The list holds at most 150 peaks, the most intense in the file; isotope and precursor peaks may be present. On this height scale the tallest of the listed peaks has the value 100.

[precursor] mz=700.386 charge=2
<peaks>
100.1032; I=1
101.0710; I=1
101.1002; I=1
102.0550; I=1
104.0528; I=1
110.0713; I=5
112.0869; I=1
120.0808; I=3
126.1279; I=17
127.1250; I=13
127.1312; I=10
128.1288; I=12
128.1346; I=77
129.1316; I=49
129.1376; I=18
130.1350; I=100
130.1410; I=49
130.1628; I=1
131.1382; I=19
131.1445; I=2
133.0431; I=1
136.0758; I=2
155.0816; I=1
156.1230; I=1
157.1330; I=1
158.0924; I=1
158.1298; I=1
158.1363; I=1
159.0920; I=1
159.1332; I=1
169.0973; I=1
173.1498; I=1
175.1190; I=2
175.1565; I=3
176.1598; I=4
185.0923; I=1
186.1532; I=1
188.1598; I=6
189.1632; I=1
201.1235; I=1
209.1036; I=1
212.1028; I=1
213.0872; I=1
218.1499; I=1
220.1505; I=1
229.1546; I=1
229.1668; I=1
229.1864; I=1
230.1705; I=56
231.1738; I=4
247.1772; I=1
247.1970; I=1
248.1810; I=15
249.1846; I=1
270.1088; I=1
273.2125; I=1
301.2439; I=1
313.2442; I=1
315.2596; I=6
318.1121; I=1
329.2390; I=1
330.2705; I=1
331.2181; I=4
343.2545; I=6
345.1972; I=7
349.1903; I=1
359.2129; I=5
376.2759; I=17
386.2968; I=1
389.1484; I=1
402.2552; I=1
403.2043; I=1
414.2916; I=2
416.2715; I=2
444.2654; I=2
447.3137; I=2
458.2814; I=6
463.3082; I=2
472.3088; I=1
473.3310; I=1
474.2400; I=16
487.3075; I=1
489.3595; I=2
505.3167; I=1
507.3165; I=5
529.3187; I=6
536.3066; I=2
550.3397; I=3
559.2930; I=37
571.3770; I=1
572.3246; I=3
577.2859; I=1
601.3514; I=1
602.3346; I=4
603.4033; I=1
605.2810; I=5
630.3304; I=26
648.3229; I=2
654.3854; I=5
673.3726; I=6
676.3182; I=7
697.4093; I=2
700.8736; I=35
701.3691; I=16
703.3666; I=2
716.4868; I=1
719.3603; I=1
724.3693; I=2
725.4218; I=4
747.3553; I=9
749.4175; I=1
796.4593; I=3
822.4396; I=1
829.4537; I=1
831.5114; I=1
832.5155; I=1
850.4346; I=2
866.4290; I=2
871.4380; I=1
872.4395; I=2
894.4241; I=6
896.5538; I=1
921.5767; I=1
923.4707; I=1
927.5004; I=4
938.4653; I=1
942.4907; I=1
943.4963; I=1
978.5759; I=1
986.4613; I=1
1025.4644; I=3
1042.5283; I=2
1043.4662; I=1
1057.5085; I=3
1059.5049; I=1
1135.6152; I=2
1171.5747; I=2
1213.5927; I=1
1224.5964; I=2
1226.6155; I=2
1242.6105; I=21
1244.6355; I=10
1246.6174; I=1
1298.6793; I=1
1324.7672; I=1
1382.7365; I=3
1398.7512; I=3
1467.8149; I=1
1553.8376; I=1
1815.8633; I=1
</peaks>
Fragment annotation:
- y1 +K(+229.16), 376.28
- y2 +S, 463.31
- y3 +S, 550.34
- y4 +F, 697.41
- y6 +NM, 942.49
- b1 +(+229.16)-L, 343.25
- b2 +D, 458.28
- b3 +N, 572.32
- b4 +M, 703.37
- b5 +F, 850.43
- a1, 315.26
- a5, 822.44
- immonium M, 104.05
- immonium F, 120.08
- intact tag, 230.17
- reporter ion, 126.13
- reporter ion, 127.13
- reporter ion, 127.13
- reporter ion, 128.13
- reporter ion, 128.13
- reporter ion, 129.13
- reporter ion, 129.14
- reporter ion, 130.14
- reporter ion, 130.14
- reporter ion, 131.14
- reporter ion, 131.14
- intact tag isotope, 231.17
Potential peptides: {"(+229.16)-LDNMFSSK(+229.16)": 0.90}
PTMs: a TMT 6/10/11-plex tag on the N-terminus and a TMT 6/10/11-plex tag on K8; Calculated mass: 1398.7583 Da; Explained intensity: 56%; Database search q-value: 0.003; Protein: Gastrokine-2 (GKN2, Q86XP6); Position in protein: 107-114; Taxon: Homo sapiens; Stretches of unproven order: none

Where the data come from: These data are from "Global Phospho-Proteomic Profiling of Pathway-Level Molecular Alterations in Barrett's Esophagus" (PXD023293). Taxon: Homo sapiens. Sample conditions: material: esophageal biopsy; multiplexed: Barrett's esophagus, paired adjacent normal and non-Barrett's control biopsies. The digest was prepared with trypsin. Spectra from Q Exactive HF-X. Peaks come from MaxQuant's processed lists, in which most multiply charged fragments are given as 1+.